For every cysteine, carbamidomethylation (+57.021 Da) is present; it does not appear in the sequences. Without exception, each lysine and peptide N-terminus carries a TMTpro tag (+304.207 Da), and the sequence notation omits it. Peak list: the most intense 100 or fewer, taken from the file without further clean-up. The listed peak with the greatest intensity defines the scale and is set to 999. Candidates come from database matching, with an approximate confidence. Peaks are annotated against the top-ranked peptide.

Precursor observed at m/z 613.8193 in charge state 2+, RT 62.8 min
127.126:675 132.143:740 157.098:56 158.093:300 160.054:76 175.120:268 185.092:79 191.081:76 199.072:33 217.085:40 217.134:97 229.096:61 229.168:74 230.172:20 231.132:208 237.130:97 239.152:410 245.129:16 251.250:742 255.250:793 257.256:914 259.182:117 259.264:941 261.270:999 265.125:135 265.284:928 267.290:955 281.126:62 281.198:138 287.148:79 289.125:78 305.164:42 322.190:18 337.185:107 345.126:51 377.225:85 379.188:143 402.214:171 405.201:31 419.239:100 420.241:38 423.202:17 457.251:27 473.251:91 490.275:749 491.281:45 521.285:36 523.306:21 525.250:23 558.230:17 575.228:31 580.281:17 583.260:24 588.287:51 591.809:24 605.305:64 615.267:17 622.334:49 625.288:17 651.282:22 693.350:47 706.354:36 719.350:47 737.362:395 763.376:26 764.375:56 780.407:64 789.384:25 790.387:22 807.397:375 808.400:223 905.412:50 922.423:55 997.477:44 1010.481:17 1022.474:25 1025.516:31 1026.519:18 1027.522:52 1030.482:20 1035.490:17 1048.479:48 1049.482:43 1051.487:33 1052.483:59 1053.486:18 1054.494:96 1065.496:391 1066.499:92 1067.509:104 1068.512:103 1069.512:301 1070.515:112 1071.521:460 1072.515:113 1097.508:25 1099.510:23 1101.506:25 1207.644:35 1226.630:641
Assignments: 175.120: y(1) +R | 322.190: y(2) +F | 419.239: y(3) +P | 490.275: y(4) +A | 605.305: y(5) +D | 706.354: y(6) +T | 807.397: y(7) +T | 521.285: b(2) +DT | 622.334: b(3) +T | 737.362: b(4) +D | 158.093: y(1)-NH3 | 305.164: y(2)-NH3 | 402.214: y(3)-NH3 | 473.251: y(4)-NH3 | 237.130: y(4)-NH3(2+) | 588.287: y(5)-NH3 | 789.384: y(7)-H2O | 719.350: b(4)-H2O | 1226.630: parent | 127.126: reporter ion | 132.143: reporter ion | 420.241: y(3) iso1 | 491.281: y(4) iso1 | 790.387: y(7)-H2O iso1 | 808.400: y(7) iso1
Top candidate: DTTDAPFR (confident, 99%)
Calculated monoisotopic mass: 1225.6264 Da | Precursor mass error: -1.9 ppm | Explained intensity: 32% | Cleavages seen: 7 of 7 | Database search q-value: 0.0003 | Residues whose order the peaks leave open: none

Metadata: The material is from Cricetulus griseus. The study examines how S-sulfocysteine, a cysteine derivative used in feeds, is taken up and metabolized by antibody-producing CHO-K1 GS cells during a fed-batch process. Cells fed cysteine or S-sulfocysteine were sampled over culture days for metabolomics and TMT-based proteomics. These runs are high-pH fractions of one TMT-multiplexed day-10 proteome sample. Sample details: run type: fraction series; strain: CHO-K1 GS; material: cells; extract: tryptic peptides, high pH reversed-phase fraction; fraction: fraction 1. Proteolysis: trypsin. Acquisition instrument: timsTOF Pro.